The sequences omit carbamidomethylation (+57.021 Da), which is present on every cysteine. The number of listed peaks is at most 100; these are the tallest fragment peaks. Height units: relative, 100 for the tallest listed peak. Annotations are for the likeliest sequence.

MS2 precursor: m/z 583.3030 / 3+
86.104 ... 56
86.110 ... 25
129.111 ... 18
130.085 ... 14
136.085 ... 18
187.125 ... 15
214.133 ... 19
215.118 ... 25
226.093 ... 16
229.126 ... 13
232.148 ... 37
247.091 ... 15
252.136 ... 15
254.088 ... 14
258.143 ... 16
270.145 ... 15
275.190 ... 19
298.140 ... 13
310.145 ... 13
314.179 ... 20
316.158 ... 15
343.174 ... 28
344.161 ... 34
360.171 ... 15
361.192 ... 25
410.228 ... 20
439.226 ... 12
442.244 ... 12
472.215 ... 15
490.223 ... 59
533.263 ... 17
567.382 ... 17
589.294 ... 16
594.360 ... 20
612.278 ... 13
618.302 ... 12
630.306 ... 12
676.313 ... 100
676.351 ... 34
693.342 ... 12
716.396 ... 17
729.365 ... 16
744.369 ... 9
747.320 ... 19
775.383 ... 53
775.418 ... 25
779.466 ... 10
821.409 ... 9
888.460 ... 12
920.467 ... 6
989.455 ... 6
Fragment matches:
- 129.111: immonium R
- 215.118: y2-NH3
- 232.148: y2
- 343.174: y3-H2O
- 344.161: y3-NH3
- 361.192: y3
- 472.215: y4-H2O
- 490.223: y4
- 589.294: y5
- 676.313: y6
- 747.320: b7
- 775.383: y7
- 888.460: y8
Sequences that fit: {"VNSSLMDLLVSVEEGR": "confident, 99%"}
Matched intensity: 41%; Backbone bonds with an ion: 8 of 15; Protein match: Outer membrane protein assembly factor BamA (bamA, O25369); Precursor neutral mass: 1746.887 Da; Order not fixed by the main ion series: V1-D7, G15-R16

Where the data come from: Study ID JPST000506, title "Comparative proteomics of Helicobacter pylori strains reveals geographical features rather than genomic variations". Conditions of this sample: organism: Helicobacter pylori. The proteins underwent trypsin digestion.